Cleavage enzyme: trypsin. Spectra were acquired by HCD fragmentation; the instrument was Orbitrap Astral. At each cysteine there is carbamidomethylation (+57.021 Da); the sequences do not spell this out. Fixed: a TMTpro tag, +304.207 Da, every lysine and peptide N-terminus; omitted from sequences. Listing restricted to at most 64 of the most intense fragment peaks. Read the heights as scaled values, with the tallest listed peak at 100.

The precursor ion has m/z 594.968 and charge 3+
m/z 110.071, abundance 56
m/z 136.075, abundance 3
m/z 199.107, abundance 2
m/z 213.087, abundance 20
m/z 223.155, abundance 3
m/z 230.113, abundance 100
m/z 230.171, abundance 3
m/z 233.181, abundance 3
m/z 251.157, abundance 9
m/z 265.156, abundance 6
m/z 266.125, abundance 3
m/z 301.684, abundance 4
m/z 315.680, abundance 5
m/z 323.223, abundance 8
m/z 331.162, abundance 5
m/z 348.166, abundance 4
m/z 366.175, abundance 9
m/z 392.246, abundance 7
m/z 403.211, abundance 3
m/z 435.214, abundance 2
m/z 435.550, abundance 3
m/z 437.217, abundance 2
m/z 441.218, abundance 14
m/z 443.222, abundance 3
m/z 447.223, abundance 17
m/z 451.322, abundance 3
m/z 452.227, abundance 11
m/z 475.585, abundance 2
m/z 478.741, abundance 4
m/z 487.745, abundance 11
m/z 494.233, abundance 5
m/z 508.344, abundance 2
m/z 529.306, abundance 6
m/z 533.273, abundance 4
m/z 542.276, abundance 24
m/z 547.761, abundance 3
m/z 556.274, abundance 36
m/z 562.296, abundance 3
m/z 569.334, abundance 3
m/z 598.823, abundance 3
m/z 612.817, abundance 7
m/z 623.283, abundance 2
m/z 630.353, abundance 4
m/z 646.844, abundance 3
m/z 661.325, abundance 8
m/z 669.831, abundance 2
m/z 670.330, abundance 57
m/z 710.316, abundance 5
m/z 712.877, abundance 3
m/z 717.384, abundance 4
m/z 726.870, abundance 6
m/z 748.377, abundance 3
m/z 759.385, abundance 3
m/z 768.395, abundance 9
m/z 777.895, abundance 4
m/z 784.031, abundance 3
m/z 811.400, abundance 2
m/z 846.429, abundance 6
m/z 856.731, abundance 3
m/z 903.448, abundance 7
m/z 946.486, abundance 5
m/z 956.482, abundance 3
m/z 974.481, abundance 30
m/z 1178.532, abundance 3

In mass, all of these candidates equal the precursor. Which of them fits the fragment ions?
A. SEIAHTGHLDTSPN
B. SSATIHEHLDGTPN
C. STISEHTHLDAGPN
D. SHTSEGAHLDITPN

D, that is, SHTSEGAHLDITPN. b and y ions matched to peaks: 2 for A, 4 for B, 2 for C and 17 for D.

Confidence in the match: 0.99
Ion assignments: 110.071 [imm H] | 199.107 [int TP] | 213.087 [y2-17] | 230.113 [y2] | 265.156 [b2(2+)] | 266.125 [int GAH] | 315.680 [b3(2+)] | 331.162 [y3] | 366.175 [int HLD] | 392.246 [b1] | 437.217 [int AHLD] | 443.222 [b6-18(2+)] | 452.227 [b6(2+)] | 478.741 [b7-18(2+)] | 487.745 [b7(2+)] | 529.306 [b2] | 556.274 [b8(2+)] | 612.817 [b9(2+)] | 630.353 [b3] | 661.325 [b10-18(2+)] | 670.330 [b10(2+)] | 717.384 [b4] | 726.870 [b11(2+)] | 768.395 [b12-18(2+)] | 846.429 [b5] | 903.448 [b6] | 946.486 [a7] | 956.482 [b7-18] | 974.481 [b7]